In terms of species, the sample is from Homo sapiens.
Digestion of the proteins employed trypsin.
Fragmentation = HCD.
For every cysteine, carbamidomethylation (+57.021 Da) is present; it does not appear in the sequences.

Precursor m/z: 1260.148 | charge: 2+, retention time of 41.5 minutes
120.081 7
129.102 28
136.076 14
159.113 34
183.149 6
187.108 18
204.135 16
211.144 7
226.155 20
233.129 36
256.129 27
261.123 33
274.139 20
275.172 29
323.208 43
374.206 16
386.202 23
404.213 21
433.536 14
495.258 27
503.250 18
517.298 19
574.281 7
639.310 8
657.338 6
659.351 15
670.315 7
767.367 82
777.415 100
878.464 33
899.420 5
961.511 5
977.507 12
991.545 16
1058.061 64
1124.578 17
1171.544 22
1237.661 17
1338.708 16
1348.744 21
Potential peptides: {"SVSMPPKGDSGQPLFLTPYIEAGK": 0.99}
Molecular formula: C114H179N27O35S | Backbone bonds with an ion: 12 of 23 | Organism: Homo sapiens | Order not fixed by the main ion series: S1-V2, P5-D9, S10-Q12, P13-F15, P18-Y19, G23-K24
Peaks accounted for: 204.135 -> y(2), 275.172 -> y(3), 404.213 -> y(4), 517.298 -> y(5), 777.415 -> y(7), 878.464 -> y(8), 991.545 -> y(9), 1348.744 -> y(12), 1058.061 -> y(20)^2, 187.108 -> b(2), 274.139 -> b(3), 899.420 -> b(9), 1171.544 -> b(12), 129.102 -> y(1)-H2O, 386.202 -> y(4)-H2O, 256.129 -> b(3)-H2O, 159.113 -> a(2), 183.149 -> PL-CO internal, 211.144 -> PL internal, 226.155 -> PK internal, 233.129 -> PY-CO internal, 261.123 -> PY internal, 323.208 -> PPK internal, 374.206 -> PYI internal, 495.258 -> PPKGD internal, 503.250 -> PYIE internal, 120.081 -> F immonium, 136.076 -> Y immonium